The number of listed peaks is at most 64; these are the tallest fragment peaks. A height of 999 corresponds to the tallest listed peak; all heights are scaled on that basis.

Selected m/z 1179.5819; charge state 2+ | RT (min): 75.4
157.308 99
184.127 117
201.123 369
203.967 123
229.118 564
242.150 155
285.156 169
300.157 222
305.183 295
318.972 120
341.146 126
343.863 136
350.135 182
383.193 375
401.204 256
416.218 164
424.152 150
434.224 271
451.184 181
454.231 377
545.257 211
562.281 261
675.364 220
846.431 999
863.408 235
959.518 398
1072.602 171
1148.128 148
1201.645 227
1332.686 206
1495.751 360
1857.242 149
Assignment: DLATAYDIYMELIGNLQEGTK, firm, 99%
PTMs: none | Matched intensity: 87% | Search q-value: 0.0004 | Residues the ladder does not order: D1-L2, A5-I8, G14-N15, G19-K21
Ions assigned:
157.308 99 ?
184.127 117 ?
201.123 369 a2
203.967 123 ?
229.118 564 b2
242.150 155 int LQ
285.156 169 int IGN
300.157 222 b3
305.183 295 y3
318.972 120 ?
341.146 126 ?
343.863 136 ?
350.135 182 int AYD
383.193 375 b4-H2O
401.204 256 b4
416.218 164 y4-H2O
424.152 150 int YME
434.224 271 y4
451.184 181 int TAYD
454.231 377 b5-H2O
545.257 211 y5-NH3
562.281 261 y5
675.364 220 y6
846.431 999 y8
863.408 235 b8
959.518 398 y9
1072.602 171 y10
1148.128 148 ?
1201.645 227 y11
1332.686 206 y12
1495.751 360 y13
1857.242 149 ?

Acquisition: Proteolytic enzyme: trypsin. The peptides were measured on Orbitrap Fusion Lumos.